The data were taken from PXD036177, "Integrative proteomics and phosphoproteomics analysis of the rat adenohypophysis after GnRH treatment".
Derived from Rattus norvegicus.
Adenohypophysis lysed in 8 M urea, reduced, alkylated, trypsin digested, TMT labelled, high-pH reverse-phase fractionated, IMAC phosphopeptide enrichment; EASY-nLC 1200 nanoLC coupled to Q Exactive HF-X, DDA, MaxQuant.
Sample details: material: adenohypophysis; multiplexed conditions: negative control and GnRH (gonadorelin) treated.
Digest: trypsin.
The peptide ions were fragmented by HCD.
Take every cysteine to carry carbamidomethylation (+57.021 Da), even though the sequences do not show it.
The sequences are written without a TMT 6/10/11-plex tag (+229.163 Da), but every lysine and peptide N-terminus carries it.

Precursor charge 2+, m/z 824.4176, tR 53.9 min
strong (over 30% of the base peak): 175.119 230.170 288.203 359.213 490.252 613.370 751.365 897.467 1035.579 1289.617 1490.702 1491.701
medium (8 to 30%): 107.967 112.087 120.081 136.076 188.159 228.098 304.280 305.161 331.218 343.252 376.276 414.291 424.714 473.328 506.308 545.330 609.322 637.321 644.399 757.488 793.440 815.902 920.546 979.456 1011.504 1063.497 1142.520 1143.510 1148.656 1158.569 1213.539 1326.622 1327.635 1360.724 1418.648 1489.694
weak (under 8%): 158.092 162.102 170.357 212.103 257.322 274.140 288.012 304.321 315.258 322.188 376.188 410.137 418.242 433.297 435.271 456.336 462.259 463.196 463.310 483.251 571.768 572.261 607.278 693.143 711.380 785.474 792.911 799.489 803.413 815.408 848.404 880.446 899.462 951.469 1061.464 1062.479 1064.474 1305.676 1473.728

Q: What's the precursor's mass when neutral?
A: That works out to 1646.821 Da: (m/z − 1.00728) × 2.

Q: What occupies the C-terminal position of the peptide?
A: R, that is, arginine.

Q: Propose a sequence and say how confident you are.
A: EMFNPMYALFR - confident

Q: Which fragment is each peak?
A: 751.365 [b4]; 230.170 [whole tag]; 175.119 [y1]; 359.213 [b1]; 490.252 [b2]; 897.467 [y7]; 1289.617 [y10]; 979.456 [b6]; 136.076 [Imm-Y]; 120.081 [Imm-F]; 305.161 [y2-NH3]; 1158.569 [y9]; 815.902 [precursor-NH3^2]; 331.218 [a1]; 637.321 [b3]; 1011.504 [y8]; 1142.520 [b7]; 506.308 [y4]; 609.322 [a3]; 112.087 [Imm-R-NH3]; 158.092 [y1-NH3]; 418.242 [y3-NH3]; 322.188 [y2]; 815.408 [precursor-H2O^2]; 462.259 [a2]; 880.446 [y7-NH3]; 1473.728 [b10]; 212.103 [internal-NP]; 848.404 [b5]; 435.271 [y3]

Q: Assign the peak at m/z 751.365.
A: It is b4 at m/z 751.365: the first 4 residues (EMFN), charge 1+.

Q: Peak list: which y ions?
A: y1, y2, y3, y4, y7, y8, y9 and y10.

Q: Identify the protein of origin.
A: E3 ubiquitin-protein ligase HUWE1 (Huwe1, P51593), residues 4152 to 4162; it is shared, with other genes numbering 1.

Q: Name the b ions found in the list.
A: b1, b2, b3, b4, b5, b6, b7 and b10.